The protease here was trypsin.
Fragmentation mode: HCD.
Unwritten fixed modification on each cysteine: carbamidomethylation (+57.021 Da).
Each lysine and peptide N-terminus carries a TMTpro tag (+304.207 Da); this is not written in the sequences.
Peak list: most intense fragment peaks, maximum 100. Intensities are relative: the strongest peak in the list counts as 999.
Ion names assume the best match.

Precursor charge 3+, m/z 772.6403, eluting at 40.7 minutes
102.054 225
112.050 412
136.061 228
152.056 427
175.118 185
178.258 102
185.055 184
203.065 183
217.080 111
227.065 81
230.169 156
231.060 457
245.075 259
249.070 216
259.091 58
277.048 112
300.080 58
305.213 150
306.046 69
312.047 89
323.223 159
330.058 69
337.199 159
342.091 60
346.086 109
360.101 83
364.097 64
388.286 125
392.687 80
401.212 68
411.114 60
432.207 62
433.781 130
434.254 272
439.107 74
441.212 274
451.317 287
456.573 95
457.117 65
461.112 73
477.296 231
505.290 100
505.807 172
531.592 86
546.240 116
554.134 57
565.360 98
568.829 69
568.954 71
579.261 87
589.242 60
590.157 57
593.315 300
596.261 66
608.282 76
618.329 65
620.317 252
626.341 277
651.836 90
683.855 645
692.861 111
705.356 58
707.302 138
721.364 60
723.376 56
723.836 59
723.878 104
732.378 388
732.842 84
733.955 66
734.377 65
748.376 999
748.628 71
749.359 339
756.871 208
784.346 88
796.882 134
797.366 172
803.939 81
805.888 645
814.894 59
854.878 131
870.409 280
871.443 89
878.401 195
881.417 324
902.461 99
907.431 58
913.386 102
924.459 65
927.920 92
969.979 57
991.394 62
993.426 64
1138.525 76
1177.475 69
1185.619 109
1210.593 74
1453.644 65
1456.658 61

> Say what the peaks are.
y2 at 249.070; y3 at 364.097; b2 2+ at 433.781; b3 2+ at 477.296; b4 2+ at 505.807; b8 2+ at 732.842; b9 2+ at 797.366; b10 2+ at 854.878; y2-H2O at 231.060; y3-H2O at 346.086; y4-H2O at 461.112; y5-H2O at 590.157; b6-H3PO4 2+ at 568.829; b7-H3PO4 2+ at 626.341; b8-H3PO4 2+ at 683.855; b8-H2O 2+ at 723.836; b9-H3PO4 2+ at 748.376; b10-H3PO4 2+ at 805.888; b11-H3PO4 2+ at 870.409; b12-H3PO4 2+ at 927.920; internal DDE-H2O at 342.091; internal DDE at 360.101; immonium E at 102.054; tag ion at 305.213

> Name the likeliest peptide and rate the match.
1) KESGGS[Phospho]DDEDEDDDD (prob. 0.99)

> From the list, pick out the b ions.
b2, b3, b4, b8, b9 and b10.